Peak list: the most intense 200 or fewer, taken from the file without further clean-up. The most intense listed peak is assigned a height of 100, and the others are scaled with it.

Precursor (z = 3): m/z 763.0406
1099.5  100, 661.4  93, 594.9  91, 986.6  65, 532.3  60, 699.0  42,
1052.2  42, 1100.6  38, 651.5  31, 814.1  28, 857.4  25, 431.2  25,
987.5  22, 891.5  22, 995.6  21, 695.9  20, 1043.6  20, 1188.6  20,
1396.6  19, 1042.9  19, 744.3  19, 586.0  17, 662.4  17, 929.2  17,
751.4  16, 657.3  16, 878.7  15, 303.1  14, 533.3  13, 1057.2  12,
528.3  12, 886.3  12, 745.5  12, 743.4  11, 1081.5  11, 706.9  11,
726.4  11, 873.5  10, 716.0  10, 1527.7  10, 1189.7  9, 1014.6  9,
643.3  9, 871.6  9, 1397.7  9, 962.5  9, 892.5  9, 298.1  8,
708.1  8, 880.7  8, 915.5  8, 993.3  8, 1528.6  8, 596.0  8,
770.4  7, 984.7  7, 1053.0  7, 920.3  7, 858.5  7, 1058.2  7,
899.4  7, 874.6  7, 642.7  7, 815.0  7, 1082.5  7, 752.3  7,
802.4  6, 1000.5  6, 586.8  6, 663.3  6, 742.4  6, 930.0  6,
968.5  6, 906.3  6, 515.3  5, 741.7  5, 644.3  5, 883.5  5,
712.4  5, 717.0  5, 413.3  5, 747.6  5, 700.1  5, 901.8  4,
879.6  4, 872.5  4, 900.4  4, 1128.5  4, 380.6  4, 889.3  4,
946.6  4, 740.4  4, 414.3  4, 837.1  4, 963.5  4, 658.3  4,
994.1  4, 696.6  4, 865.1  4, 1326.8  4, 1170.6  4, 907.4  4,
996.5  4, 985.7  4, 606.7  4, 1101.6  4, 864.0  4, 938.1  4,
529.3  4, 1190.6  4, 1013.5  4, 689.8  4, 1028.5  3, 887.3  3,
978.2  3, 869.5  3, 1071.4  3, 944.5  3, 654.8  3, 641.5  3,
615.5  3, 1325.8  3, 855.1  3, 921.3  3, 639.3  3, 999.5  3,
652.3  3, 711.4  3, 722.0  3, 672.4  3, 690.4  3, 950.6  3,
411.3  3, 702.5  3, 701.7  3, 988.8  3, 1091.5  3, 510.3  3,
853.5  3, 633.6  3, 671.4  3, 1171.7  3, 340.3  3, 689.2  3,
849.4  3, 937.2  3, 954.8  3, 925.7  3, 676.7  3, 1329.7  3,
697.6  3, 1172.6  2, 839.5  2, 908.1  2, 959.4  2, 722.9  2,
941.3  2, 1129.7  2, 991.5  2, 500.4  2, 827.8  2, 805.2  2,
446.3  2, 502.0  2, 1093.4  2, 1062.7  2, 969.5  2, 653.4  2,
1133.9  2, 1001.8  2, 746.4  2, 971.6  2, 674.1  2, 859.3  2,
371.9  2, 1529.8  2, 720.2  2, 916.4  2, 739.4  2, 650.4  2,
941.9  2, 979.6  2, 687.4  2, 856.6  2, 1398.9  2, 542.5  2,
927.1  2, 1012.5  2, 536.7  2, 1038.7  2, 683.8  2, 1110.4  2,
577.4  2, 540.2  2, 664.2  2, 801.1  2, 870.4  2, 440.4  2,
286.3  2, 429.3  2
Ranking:
* ALIDDSEIELPEAMVETQQR (99%)
Mods: none
Mass error: -2.2 ppm
Intensity explained: 61%
Bonds covered: 16 of 19
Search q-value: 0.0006
Source protein: Trigger factor (tig, A0A1M6FL79)
Location: 294-313
Organism: Butyrivibrio fibrisolvens
Precursor neutral mass: 2286.100 Da
Matched peaks:
mz,ion
303.1,y2
431.2,y3
528.3,b5
529.3,b5+i
532.3,y4
533.3,y4+i
594.9,y10²⁺
643.3,y5-H2O
651.5,y11²⁺
661.4,y5
662.4,y5+i
699.0,b13²⁺
706.9,y12-H2O²⁺
716.0,y12²⁺
726.4,b7-H2O
743.4,y6-NH3
744.3,b7
814.1,b15²⁺
857.4,b8
858.5,b8+i
871.6,y15-H2O²⁺
873.5,y7-H2O
874.6,y7-H2O+i
878.7,b16²⁺
880.7,y15²⁺
891.5,y7
892.5,y7+i
929.2,b17²⁺ or y16-H2O²⁺
962.5,y8
963.5,y8+i
986.6,b9
987.5,b9+i
995.6,y17²⁺
1052.2,y18²⁺
1057.2,b19²⁺
1081.5,b10-H2O
1082.5,b10-H2O+i
1091.5,y9
1099.5,b10
1100.6,b10+i
1188.6,y10
1189.7,y10+i
1325.8,b12
1396.6,b13
1397.7,b13+i
1527.7,b14
1528.6,b14+i

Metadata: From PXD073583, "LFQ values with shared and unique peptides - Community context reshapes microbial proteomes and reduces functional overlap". Sample conditions: medium: YCFA medium. The digesting enzyme was trypsin. The peptide ions were fragmented by CID. Fragment masses are of low resolution, good to about 0.5 m/z.